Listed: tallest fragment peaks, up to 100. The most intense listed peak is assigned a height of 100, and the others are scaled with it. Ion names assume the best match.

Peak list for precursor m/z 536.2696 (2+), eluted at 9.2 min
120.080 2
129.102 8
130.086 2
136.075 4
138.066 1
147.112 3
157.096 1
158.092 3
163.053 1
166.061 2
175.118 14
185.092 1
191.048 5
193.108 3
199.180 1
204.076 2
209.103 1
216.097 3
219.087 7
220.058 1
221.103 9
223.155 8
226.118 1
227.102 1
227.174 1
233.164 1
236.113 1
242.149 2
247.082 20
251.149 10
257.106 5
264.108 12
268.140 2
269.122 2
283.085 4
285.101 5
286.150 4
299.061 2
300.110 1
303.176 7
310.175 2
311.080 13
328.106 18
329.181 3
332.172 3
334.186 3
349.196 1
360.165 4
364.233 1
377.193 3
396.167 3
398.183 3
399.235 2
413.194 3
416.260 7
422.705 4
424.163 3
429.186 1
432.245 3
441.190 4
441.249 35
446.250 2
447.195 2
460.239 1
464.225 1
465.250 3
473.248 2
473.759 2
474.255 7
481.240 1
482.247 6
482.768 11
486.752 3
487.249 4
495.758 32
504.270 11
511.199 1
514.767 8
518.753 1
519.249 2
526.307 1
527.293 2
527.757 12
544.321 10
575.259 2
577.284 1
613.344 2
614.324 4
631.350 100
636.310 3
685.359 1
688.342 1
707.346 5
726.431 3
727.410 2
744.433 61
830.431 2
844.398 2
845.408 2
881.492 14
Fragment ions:
  175.118 y1 +R
  303.176 y2 +Q
  416.260 y3 +I
  544.321 y4 +Q
  631.350 y5 +S
  744.433 y6 +L
  881.492 y7 +H
  441.249 y7^2
  191.048 b1 +(+43.01)-M(+15.99)
  328.106 b2 +H
  441.190 b3 +L
  158.092 y1-17
  286.150 y2-17
  399.235 y3-17
  526.307 y4-18
  527.293 y4-17
  613.344 y5-18
  614.324 y5-17
  727.410 y6-17
  432.245 y7-18^2
  264.108 b2-64
  377.193 b3-64
  464.225 b4-64
  163.053 a1
  300.110 a2
  413.194 a3
  504.270 precursor-64^2
  527.757 precursor-17^2
  216.097 SQ internal
  223.155 HL-28 internal
  242.149 QI internal
  251.149 HL internal
  329.181 LSQ internal
Peptide call: (+43.01)-M(+15.99)HLSQIQR
Estimated probability: 99%
Modified residues: carbamylation on the N-terminus and oxidation on M1
Chemical formula: C43H74N16O14S
Theoretical neutral mass: 1070.5291 Da
Share of listed intensity explained: 60%
Neutral mass: 1070.525 Da
Order not fixed by the main ion series: none

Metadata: Source species: Homo sapiens. The sample: run type: fraction series; strain: HEK293; material: cells; dose: 1 mg peptide; fraction: 06. The protease used was trypsin. Fragmented by HCD.